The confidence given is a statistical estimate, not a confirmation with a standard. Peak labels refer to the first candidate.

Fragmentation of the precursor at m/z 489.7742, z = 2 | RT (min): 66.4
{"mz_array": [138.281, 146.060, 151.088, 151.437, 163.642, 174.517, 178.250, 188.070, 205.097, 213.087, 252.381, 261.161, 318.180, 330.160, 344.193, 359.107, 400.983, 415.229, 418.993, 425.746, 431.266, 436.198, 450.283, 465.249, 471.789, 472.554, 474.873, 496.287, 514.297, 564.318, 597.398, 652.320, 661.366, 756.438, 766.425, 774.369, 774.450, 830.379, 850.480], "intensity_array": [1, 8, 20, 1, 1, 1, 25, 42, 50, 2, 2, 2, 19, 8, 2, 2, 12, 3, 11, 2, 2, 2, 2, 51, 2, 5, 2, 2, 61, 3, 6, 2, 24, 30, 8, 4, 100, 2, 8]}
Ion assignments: y1 = 205.097, int FL = 261.161, y2 = 318.180, b4 = 344.193, b5 = 415.229, y7(2+) = 425.746, int AVFL = 431.266, y3 = 465.249, b6-H2O = 496.287, b6 = 514.297, y4 = 564.318, b7 = 661.366, b8-H2O = 756.438, b8 = 774.450, y7 = 850.480
Candidate: GASKAVFLW (confidence 99%)
Monoisotopic mass: 977.5335 Da | Matched intensity: 68% | Backbone bonds with an ion: 6 of 8 | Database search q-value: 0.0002 | Taxon: Homo sapiens | Precursor neutral mass: 977.534 Da | Stretches of unproven order: G1-A2, S3-K4

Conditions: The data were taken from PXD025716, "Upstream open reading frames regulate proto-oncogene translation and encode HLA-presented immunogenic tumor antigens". Organism(s): Homo sapiens. No protease was added before measurement. Acquired with CID fragmentation.